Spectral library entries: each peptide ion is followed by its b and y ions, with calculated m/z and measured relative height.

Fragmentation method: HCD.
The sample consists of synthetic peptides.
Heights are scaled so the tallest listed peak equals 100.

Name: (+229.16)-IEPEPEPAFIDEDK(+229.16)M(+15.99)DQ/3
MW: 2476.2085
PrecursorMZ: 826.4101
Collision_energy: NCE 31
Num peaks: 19
147.076 16 y1
262.103 9 y2
343.254 14 b1
409.139 6 y3
472.297 36 b2
619.792 3 y8^2
698.392 73 b4
766.397 13 y4
795.445 5 b5
881.424 13 y5
924.488 100 b6
1010.466 9 y6
1035.046 10 b14^2
1092.578 37 b8
1125.493 30 y7
1166.077 3 b16^2
1238.577 14 y8
1239.646 18 b9
1385.646 5 y9

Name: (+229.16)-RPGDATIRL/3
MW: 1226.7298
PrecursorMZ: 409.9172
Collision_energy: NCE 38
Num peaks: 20
132.102 7 y1
193.639 26 b1^2
251.671 2 y4^2
270.676 5 b3^2
288.203 32 y2
328.190 100 b4^2
363.708 18 b5^2
386.271 7 b1
401.287 26 y3
414.232 63 b6^2
421.740 2 y8^2
470.774 16 b7^2
502.335 30 y4
573.372 37 y5
655.372 5 b4
688.399 8 y6
726.410 3 b5
745.420 8 y7
827.457 7 b6
842.473 10 y8

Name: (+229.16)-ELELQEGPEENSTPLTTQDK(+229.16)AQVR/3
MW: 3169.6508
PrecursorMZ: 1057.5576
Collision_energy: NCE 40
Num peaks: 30
175.119 18 y1
274.187 4 y2
359.213 51 b1
402.246 6 y3
415.774 23 y5^2
472.297 30 b2
473.283 15 y4
587.841 3 y8^2
601.339 100 b3
638.365 4 y9^2
694.907 1 y10^2
714.424 52 b4
743.433 15 y11^2
793.957 2 y12^2
830.541 34 y5
842.482 47 b5
894.494 1 y14^2
945.568 8 y6
971.525 34 b6
1028.546 30 b7
1073.626 6 y7
1100.574 2 y18^2
1125.599 1 b8
1174.674 9 y8
1254.641 4 b9
1275.722 9 y9
1383.684 2 b10
1388.806 4 y10
1485.859 22 y11
1673.938 1 y13

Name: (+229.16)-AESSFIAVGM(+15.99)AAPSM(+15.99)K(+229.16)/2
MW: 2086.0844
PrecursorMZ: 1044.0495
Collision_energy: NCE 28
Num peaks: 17
301.207 18 b1
376.276 27 y1
430.250 27 b2
517.282 9 b3
604.314 18 b4
707.396 100 y4
751.382 45 b5
778.433 27 y5
849.470 18 y6
864.466 64 b6
935.504 55 b7
1034.572 82 b8
1053.527 36 y8
1091.593 9 b9
1152.595 9 y9
1223.633 18 y10
1380.703 27 b12

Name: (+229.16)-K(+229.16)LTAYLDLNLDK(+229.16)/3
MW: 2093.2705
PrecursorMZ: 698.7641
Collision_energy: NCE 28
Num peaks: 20
350.760 4 b2^2
376.276 32 y1
401.284 7 b3^2
416.260 3 y5^2
436.802 11 b4^2
491.303 33 y2
518.334 27 b5^2
574.876 27 b6^2
604.387 20 y3
632.389 100 b7^2
647.366 2 y9^2
688.931 57 b8^2
718.430 33 y4
745.953 43 b9^2
802.495 23 b10^2
831.514 19 y5
860.008 23 b11^2
946.541 12 y6
1059.625 3 y7
1222.688 2 y8

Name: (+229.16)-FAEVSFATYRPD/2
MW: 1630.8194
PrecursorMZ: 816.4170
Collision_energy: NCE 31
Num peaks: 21
231.098 28 y2
377.239 34 b1
387.199 5 y3
448.276 16 b2
550.262 4 y4
577.318 34 b3
651.310 6 y5
676.387 20 b4
701.372 100 b10^2
722.347 7 y6
749.898 18 b11^2
763.419 15 b5
869.415 7 y7
910.487 10 b6
956.447 18 y8
981.524 14 b7
1055.516 17 y9
1082.572 9 b8
1184.558 12 y10
1245.635 2 b9
1255.595 24 y11

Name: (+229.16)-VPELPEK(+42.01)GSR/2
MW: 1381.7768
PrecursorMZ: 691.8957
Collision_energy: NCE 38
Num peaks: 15
175.119 10 y1
262.151 2 y2
319.172 4 y3
329.239 75 b1
358.190 2 y6^2
489.278 22 y4
527.780 1 y9^2
555.334 17 b3
618.321 1 y5
668.418 12 b4
715.373 21 y6
828.457 21 y7
894.513 4 b6
957.500 5 y8
1054.553 100 y9

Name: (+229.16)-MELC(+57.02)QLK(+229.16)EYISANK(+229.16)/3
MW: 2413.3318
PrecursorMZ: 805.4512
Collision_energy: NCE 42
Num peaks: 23
361.211 60 b1
376.276 79 y1
490.253 100 b2
490.319 42 y2
561.356 35 y3
603.337 42 b3
648.388 80 y4
681.388 27 b7^2
705.922 6 y8^2
745.909 43 b8^2
761.472 26 y5
762.464 9 y9^2
763.368 25 b4
827.441 23 b9^2
883.983 6 b10^2
891.427 41 b5
906.508 4 y11^2
924.535 23 y6
927.499 5 b11^2
1004.511 24 b6
1027.571 5 y13^2
1053.578 18 y7
1410.836 4 y8

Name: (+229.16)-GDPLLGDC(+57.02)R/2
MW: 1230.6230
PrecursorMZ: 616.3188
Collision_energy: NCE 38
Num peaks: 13
175.119 22 y1
287.192 7 b1
335.150 72 y2
402.219 100 b2
415.713 2 y7^2
499.271 7 b3
507.198 5 y4
612.355 23 b4
620.282 4 y5
725.440 10 b5
782.461 3 b6
830.419 89 y7
897.488 23 b7

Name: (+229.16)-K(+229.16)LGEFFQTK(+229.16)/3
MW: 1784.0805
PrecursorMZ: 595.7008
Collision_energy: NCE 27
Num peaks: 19
294.218 11 b1^2
303.195 4 y3^2
350.760 16 b2^2
376.276 34 y1
376.729 6 y4^2
379.270 12 b3^2
443.792 72 b4^2
477.323 54 y2
517.326 77 b5^2
590.860 100 b6^2
605.382 60 y3
654.889 90 b7^2
705.413 20 b8^2
752.450 32 y4
886.576 5 b4
899.519 26 y5
1033.645 8 b5
1085.583 5 y7
1180.713 4 b6

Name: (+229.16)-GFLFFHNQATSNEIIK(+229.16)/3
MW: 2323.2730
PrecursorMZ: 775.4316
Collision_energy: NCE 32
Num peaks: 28
287.192 4 b1
376.276 97 y1
434.260 12 b2
489.360 100 y2
489.774 41 b6^2
546.795 68 b7^2
602.444 59 y3
610.824 76 b8^2
646.343 46 b9^2
673.878 3 y10^2
694.413 63 b4
696.867 10 b10^2
731.486 28 y4
740.383 5 b11^2
742.407 6 y11^2
797.404 8 b12^2
841.481 83 b5
845.529 29 y5
861.925 15 b13^2
918.468 4 b14^2
932.561 44 y6
978.540 21 b6
1033.609 46 y7
1092.583 5 b7
1104.646 27 y8
1220.641 1 b8
1232.705 9 y9
1346.748 8 y10

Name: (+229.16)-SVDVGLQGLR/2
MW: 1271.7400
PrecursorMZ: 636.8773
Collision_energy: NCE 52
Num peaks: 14
175.119 42 y1
288.203 4 y2
317.202 29 b1
345.224 6 y3
416.271 12 b2
473.283 3 y4
531.298 100 b3
586.367 1 y5
630.366 17 b4
643.389 5 y6
687.387 44 b5
742.457 16 y7
800.472 4 b6
857.484 1 y8

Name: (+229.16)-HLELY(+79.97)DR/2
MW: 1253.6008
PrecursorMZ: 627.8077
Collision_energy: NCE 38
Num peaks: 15
175.119 100 y1
290.146 6 y2
361.724 8 b4^2
367.229 65 b1
480.313 31 b2
483.238 7 b5^2
533.176 8 y3
540.752 7 b6^2
609.356 55 b3
646.260 31 y4
722.440 21 b4
775.302 10 y5
888.386 51 y6
965.469 7 b5
1080.496 32 b6

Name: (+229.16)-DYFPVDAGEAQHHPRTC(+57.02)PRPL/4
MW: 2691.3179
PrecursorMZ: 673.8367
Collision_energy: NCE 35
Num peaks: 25
229.155 5 y2
345.197 22 b1
482.309 3 y4
498.774 7 y8^2
508.260 59 b2
552.611 2 y14^3
566.269 1 b13^3
567.303 9 y9^2
576.290 2 y15^3
635.833 8 y10^2
642.339 2 y5
655.329 100 b3
699.862 4 y11^2
735.381 16 y12^2
743.387 3 y6
752.382 3 b4
799.902 4 y13^2
828.413 18 y14^2
851.450 3 b5
863.931 18 y15^2
921.445 22 y16^2
966.477 6 b6
970.979 4 y17^2
996.541 2 y8
1019.505 2 y18^2